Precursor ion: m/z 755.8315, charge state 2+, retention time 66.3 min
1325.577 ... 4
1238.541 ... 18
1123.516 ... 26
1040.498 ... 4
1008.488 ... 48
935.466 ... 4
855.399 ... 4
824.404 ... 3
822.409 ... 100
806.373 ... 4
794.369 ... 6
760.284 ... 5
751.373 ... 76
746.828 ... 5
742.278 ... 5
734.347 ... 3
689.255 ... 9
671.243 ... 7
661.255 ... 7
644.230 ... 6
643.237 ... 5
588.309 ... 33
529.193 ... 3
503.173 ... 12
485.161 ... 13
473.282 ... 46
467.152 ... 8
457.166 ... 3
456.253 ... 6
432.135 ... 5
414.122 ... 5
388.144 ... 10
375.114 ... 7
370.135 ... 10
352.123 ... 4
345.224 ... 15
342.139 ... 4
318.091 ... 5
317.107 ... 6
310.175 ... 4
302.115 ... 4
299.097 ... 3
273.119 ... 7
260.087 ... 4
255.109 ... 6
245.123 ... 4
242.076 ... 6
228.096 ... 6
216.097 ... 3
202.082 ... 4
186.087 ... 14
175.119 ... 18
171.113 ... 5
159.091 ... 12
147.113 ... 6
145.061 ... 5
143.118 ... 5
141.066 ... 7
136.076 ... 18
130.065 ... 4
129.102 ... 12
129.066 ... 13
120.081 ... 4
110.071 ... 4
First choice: AGGSDDWAYDQGIR
ID confidence: firm
Modifications: none
Elemental formula: C64H91N19O24
Calculated monoisotopic mass: 1509.6484 Da
Explained intensity: 83%
Bond coverage: 11 of 13
Termini: one end was not made by the enzyme
Fragment matches: b2 129.07, Imm-Y 136.08, internal GI-CO 143.12, internal GS 145.06, Imm-W 159.09, internal GI 171.11, y1 175.12, b3 186.09, internal GGS 202.08, internal GSD-H2O 242.08, a4 245.12, b4-H2O 255.11, internal GSD 260.09, b4 273.12, internal DW 302.12, internal GGSD 317.11, internal SDD 318.09, y3 345.22, b5-H2O 370.14, internal GSDD 375.11, b5 388.14, y4-NH3 456.25, y4 473.28, b6-H2O 485.16, b6 503.17, y5 588.31, a7 661.26, b7-H2O 671.24, b7 689.26, y6-NH3 734.35, b8-H2O 742.28, precursor-H2O^2 746.83, y6 751.37, b8 760.28, y7 822.41, y8 1008.49, y9 1123.52, y10 1238.54, y11 1325.58

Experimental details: Proteolysis was carried out with trypsin.